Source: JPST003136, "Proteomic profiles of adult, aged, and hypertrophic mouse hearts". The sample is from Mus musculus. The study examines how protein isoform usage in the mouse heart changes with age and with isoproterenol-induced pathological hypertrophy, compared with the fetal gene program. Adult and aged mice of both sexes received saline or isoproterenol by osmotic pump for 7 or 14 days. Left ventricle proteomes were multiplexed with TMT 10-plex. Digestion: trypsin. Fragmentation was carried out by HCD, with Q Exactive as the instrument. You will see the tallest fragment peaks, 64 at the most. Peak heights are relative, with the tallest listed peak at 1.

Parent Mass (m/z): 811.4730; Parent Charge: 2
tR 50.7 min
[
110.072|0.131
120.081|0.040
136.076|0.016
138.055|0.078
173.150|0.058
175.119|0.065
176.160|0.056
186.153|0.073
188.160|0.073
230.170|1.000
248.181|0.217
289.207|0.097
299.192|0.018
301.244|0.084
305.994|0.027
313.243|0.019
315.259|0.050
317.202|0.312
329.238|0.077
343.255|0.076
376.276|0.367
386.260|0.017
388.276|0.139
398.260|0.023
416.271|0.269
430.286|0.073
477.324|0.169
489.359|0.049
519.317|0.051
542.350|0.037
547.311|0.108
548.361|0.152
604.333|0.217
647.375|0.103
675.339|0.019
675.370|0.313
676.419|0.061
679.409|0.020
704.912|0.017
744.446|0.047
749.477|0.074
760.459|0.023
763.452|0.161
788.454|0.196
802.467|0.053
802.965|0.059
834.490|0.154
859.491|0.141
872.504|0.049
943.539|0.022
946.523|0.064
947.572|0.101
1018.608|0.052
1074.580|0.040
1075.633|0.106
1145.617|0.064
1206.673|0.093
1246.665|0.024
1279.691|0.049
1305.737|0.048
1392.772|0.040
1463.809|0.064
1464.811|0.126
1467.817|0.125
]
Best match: [TMT6plex]-SVMGALASQATK[TMT6plex] (very high)
Mods: a TMT 6/10/11-plex tag on the N-terminus and a TMT 6/10/11-plex tag on K12 | Elemental formula: C64[13C]8H126N16[15N]2O21S | Calculated mass: 1620.9275 Da
Marked peaks: y1 (376.276) | y2 (477.324) | y3 (548.361) | y4 (676.419) | y5 (763.452) | y6 (834.490) | y7 (947.572) | y8 (1018.608) | y9 (1075.633) | y10 (1206.673) | y11 (1305.737) | b1 (317.202) | b2 (416.271) | b3 (547.311) | b4 (604.333) | b5 (675.370) | b6 (788.454) | b7 (859.491) | b8 (946.523) | b9 (1074.580) | b10 (1145.617) | b11 (1246.665) | b2-H2O (398.260) | a1 (289.207) | a2 (388.276) | a3 (519.317) | a5 (647.375) | a6 (760.459) | prec-H2O²⁺ (802.467) | prec-NH3²⁺ (802.965) | intact tag (230.170)